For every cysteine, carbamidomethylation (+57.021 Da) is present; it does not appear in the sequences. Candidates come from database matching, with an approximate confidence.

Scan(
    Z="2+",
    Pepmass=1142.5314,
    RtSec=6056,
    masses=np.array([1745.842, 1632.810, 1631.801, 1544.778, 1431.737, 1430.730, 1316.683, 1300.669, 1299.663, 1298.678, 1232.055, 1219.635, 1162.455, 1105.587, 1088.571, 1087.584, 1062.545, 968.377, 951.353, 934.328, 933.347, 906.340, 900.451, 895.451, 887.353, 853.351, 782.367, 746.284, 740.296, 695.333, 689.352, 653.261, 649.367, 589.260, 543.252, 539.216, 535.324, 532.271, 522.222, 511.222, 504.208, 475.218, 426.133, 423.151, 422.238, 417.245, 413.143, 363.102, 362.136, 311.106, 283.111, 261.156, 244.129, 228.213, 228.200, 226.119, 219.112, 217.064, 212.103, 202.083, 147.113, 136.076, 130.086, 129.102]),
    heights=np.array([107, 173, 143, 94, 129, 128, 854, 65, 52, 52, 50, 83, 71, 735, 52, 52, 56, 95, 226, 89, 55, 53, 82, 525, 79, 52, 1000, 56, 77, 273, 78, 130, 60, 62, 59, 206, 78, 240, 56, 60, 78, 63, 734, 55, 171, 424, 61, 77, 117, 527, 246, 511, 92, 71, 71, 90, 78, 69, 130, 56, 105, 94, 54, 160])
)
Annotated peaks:
y1-H2O	129.102
y1-NH3	130.086
imm Y	136.076
y1	147.113
int. NS	202.083
int. NP	212.103
y2-NH3	244.129
y2	261.156
a2	283.111
b2	311.106
b3-CH4SO	362.136
y4	417.245
int. PNPI	422.238
int. SYDG	423.151
b3	426.133
b4-CH4SO	475.218
a4	511.222
y5	532.271
int. PNPII	535.324
b4	539.216
b5-CH4SO	589.260
b5	653.261
int. PIISYD	689.352
y6	695.333
b6	740.296
y7	782.367
y8	895.451
b8-NH3	951.353
b8	968.377
y10-H2O	1087.584
y10-NH3	1088.571
y10	1105.587
b10-NH3	1162.455
y11	1219.635
y12-H2O	1298.678
y12-NH3	1299.663
y12-NH3+i	1300.669
y12	1316.683
y13	1430.730
y13+i	1431.737
y14	1544.778
y15	1631.801
y15+i	1632.810
y16	1745.842
Call: M(+15.99)YDLNSNNPNPIISYDGVNK
ID confidence: 0.99
Molecular formula: C98H150N26O35S
Precursor mass error: +0.2 ppm
Share of listed intensity explained: 87%
Cleavages seen: 16 of 19
From protein: Target of rapamycin complex subunit LST8 (MLST8, Q9BVC4)
Observed mass: 2283.048 Da
Order not shown by the fragments: M1-Y2, P11-I12, G17-V18

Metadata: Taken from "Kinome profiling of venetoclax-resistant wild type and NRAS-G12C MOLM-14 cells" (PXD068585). Organism of origin: Homo sapiens. Recorded for this sample: strain: MOLM-14; material: cells; genotype: NRAS G12C; extract: multiplexed kinase inhibitor bead enrichment. Proteins were cut into peptides with trypsin. Acquired on Q Exactive HF with HCD.